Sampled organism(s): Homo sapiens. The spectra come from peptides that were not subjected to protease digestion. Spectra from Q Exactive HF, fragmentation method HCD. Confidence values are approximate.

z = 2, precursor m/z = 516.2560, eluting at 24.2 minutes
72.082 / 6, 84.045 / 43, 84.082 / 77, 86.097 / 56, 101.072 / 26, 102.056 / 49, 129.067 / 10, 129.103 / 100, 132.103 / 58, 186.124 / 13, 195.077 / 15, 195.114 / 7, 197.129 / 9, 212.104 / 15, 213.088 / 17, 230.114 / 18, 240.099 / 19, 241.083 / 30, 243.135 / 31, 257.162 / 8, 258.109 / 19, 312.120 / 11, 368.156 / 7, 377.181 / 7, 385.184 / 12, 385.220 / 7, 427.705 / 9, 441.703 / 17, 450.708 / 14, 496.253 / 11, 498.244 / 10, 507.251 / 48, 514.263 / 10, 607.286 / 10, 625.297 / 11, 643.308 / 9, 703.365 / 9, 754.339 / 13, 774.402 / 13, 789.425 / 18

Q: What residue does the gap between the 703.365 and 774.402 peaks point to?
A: The observed gap, 71.037, agrees with the residue mass of alanine (A), 71.037.

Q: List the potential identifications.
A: QEAGKQEEL
Confidence in the match: very high, 99%
Other contenders: n/a

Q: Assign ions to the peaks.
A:
m/z 84.045: immonium E-H2O
m/z 84.082: immonium K-NH3
m/z 86.097: immonium L/I
m/z 101.072: a1
m/z 102.056: immonium E
m/z 129.067: int. AG
m/z 132.103: y1
m/z 186.124: int. GK
m/z 230.114: a2
m/z 240.099: b2-H2O
m/z 241.083: b2-NH3
m/z 243.135: y2-H2O
m/z 257.162: int. KQ
m/z 258.109: b2
m/z 312.120: b3-NH3
m/z 368.156: b4-H2O
m/z 377.181: b7-H2O++
m/z 385.220: int. AGKQ
m/z 441.703: b8-H2O++
m/z 450.708: b8++
m/z 496.253: b5-H2O
m/z 507.251: prec-H2O++
m/z 514.263: b5
m/z 625.297: b6-NH3
m/z 703.365: y6
m/z 754.339: b7-NH3
m/z 774.402: y7

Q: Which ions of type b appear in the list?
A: b2, b5 and b8.